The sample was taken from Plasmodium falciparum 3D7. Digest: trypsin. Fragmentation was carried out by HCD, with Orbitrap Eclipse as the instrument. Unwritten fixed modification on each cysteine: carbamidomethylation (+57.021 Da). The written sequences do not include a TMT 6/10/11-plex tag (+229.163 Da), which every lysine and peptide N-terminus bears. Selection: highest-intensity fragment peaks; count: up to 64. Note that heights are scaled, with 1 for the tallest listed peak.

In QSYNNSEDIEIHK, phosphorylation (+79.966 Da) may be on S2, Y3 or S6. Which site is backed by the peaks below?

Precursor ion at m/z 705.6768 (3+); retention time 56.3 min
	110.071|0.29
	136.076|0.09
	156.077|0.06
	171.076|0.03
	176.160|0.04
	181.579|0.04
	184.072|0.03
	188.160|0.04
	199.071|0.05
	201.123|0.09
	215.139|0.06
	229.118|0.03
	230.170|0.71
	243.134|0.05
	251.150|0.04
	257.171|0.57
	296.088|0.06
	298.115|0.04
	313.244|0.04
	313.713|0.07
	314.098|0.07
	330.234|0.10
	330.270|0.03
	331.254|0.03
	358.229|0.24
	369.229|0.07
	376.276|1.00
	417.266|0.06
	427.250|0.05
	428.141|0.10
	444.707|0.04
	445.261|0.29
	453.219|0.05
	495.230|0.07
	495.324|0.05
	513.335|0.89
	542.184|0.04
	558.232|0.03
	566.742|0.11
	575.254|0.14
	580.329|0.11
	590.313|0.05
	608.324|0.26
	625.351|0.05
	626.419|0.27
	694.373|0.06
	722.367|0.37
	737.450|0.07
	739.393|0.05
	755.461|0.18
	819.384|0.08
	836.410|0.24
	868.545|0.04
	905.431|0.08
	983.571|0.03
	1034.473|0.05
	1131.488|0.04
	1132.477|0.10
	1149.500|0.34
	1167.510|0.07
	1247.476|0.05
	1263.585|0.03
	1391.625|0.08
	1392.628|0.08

Site = S6; peptide = QSYNNS[Phospho]EDIEIHK. For b3 at 608.324, b4 at 722.367 and b5 at 836.410, S6 gives a match and placement on Y3 gives none. Ion evidence (b2 at 445.261, b3 at 608.324 and b4 at 722.367) fits S6, not S2.

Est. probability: 0.99
Fragment matches:
  376.28 y1
  513.34 y2
  257.17 y2^2
  626.42 y3
  313.71 y3^2
  755.46 y4
  868.55 y5
  983.57 y6
  358.23 b1
  445.26 b2
  608.32 b3
  722.37 b4
  836.41 b5
  1247.48 b8
  495.32 y2-18
  737.45 y4-18
  369.23 y4-18^2
  427.25 b2-18
  590.31 b3-18
  819.38 b5-17
  905.43 b6-98
  1034.47 b7-98
  1149.50 b8-98
  1391.63 b10-98
  330.23 a1
  417.27 a2
  580.33 a3
  694.37 a4
  201.12 DI-28 internal
  215.14 IE-28 internal
  229.12 DI internal
  243.13 IE internal
  251.15 IH internal
  110.07 immonium H
  136.08 immonium Y
  230.17 whole tag
  1392.63 b10-98 13C